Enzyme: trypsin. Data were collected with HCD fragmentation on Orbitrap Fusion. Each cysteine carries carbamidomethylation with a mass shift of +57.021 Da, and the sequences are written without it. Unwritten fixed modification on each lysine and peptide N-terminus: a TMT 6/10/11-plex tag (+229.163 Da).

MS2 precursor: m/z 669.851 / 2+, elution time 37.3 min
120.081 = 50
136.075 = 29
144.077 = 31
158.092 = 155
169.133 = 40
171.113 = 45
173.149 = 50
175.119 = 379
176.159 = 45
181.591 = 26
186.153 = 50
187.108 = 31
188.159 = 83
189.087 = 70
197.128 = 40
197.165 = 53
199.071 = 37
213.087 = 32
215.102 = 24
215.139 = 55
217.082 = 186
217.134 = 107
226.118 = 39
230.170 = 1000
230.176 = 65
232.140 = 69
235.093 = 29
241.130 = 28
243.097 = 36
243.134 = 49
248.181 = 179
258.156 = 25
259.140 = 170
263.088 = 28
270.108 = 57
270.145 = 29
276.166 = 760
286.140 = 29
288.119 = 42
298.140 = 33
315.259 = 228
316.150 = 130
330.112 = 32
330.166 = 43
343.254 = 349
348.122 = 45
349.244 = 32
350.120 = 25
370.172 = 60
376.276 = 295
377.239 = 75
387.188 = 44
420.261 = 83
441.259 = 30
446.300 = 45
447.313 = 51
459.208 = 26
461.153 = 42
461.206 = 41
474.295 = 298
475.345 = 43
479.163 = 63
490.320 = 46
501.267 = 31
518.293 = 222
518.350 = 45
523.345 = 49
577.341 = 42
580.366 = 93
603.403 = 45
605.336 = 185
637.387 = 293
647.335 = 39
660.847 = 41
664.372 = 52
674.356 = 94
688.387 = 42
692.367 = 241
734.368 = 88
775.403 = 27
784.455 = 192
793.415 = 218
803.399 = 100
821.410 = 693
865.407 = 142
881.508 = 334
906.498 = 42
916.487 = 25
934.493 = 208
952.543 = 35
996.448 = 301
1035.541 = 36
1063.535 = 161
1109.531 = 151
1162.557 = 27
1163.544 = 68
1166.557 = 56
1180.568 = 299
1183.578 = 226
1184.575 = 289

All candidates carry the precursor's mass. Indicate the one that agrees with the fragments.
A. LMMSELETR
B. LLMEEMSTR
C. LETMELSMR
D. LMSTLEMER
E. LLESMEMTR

A = LMMSELETR. How many b and y ions does each candidate match? 14 for A, 5 for B, 3 for C, 6 for D and 5 for E.

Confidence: 0.99
Ion assignments:
158.092 → y1-NH3
175.119 → y1
189.087 → int SE-CO
199.071 → int SE-H2O
215.139 → int EL-CO
217.082 → int SE
230.170 → whole tag
235.093 → int MM-CO
243.134 → int EL
258.156 → y2-H2O
259.140 → y2-NH3
263.088 → int MM
276.166 → y2
315.259 → a1
330.112 → int MSE-H2O
330.166 → int SEL
343.254 → b1
348.122 → int MSE
350.120 → int MMS
446.300 → a2
459.208 → int SELE
461.206 → int MSEL
474.295 → b2
479.163 → int MMSE
501.267 → y4-NH3
518.293 → y4
577.341 → a3
605.336 → b3
647.335 → y5
660.847 → precursor-H2O++
664.372 → a4
674.356 → b4-H2O
692.367 → b4
734.368 → y6
793.415 → a5
803.399 → b5-H2O
821.410 → b5
865.407 → y7
906.498 → a6
916.487 → b6-H2O
934.493 → b6
996.448 → y8
1035.541 → a7
1063.535 → b7